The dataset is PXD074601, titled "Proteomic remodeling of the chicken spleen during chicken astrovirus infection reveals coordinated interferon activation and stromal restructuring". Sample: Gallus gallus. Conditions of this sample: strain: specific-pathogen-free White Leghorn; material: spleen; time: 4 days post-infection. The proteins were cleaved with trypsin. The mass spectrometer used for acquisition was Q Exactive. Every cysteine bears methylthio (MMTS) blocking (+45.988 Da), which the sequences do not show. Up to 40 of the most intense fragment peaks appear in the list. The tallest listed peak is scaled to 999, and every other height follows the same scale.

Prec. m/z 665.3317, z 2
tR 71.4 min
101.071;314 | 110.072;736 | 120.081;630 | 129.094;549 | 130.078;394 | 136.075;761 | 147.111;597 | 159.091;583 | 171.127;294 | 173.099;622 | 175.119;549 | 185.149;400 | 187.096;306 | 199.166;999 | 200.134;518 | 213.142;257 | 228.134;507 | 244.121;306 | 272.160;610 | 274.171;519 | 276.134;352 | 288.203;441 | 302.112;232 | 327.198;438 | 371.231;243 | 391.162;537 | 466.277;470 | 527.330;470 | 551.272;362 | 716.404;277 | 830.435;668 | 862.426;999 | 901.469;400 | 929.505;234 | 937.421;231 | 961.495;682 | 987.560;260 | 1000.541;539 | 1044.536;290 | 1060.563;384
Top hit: ADVDSDSLPAAIR
Confidence: 0.90
Not ruled out: nothing close
Calculated monoisotopic mass: 1328.6572 Da | Intensity explained: 10% | Bond coverage: 5 of 12 | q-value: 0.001 | Source protein: SEC24 homolog C, COPII coat complex component (SEC24C, A0A3Q2UGR5) | Protein positions: 1005-1017 | Organism: Gallus gallus
Ions assigned:
175.12 y1
288.20 y2
527.33 y5
929.51 y9
1044.54 y10